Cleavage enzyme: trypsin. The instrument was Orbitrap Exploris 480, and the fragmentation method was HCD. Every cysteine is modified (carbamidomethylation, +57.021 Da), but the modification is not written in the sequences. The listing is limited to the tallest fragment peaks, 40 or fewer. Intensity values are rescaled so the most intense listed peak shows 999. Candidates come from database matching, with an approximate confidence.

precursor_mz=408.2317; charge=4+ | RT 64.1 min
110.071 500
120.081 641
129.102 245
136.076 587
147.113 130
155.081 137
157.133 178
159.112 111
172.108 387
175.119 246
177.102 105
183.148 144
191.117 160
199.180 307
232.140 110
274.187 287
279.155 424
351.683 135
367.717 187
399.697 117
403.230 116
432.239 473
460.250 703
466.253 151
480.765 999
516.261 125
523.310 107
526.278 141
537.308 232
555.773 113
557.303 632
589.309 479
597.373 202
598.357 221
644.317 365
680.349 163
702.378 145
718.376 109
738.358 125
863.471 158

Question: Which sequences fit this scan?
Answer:
* IRDLVHEPLPGEVR, 0.99

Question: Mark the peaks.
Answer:
m/z 110.071: immonium H
m/z 155.081: int. PG
m/z 175.119: y1
m/z 274.187: y2
m/z 279.155: y5 2+
m/z 367.717: b6 2+
m/z 403.230: y3
m/z 432.239: b7 2+
m/z 460.250: y4
m/z 480.765: b8 2+
m/z 537.308: b9 2+
m/z 557.303: y5
m/z 597.373: b5
m/z 863.471: b7

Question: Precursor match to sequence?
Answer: Calculation gives m/z 408.2322, hence an error of -1.3 ppm.

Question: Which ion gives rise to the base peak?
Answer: At m/z 480.765: b8 2+, corresponding to the first 8 residues (IRDLVHEP), charge 2+.